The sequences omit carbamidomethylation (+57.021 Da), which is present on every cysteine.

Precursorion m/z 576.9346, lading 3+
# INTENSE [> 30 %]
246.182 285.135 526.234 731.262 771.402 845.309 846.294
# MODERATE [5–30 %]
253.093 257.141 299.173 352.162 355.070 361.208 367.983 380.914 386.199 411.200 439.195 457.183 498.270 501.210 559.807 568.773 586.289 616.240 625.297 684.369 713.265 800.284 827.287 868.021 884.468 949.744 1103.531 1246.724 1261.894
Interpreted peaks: 246.182 y2+ +VK, 361.208 y3+ +D, 498.270 y4+ +H, 299.173 y5++ +V, 684.369 y6+ +S, 771.402 y7+ +S, 386.199 y7++, 285.135 b2+ +HF, 501.210 b4+ +TD, 616.240 b5+ +D, 731.262 b6+ +D, 845.309 b7+ +N, 713.265 b6-H2O+, 827.287 b7-H2O+, 257.141 a2+, 253.093 int(HD), 352.162 int(VHD), 411.200 int(SSVH), 439.195 int(SVHD)
Putative peptide: HFTDDDNISSVHDVK
Confidence: high, 99%
Formula: C73H109N21O28 | Theoretical neutral mass: 1727.7751 Da | Bond coverage: 11 of 14 | Neutral mass: 1727.782 Da

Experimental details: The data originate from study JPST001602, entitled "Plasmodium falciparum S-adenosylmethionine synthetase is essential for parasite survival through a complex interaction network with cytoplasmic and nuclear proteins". Sample details: organism: Plasmodium falciparum; strain: NF54; extract: streptavidin pull-down of biotinylated proteins; method: nanoLC-MS/MS Orbitrap Exploris 480 DDA positive mode. Cleavage enzyme: trypsin. The data were collected using HCD fragmentation.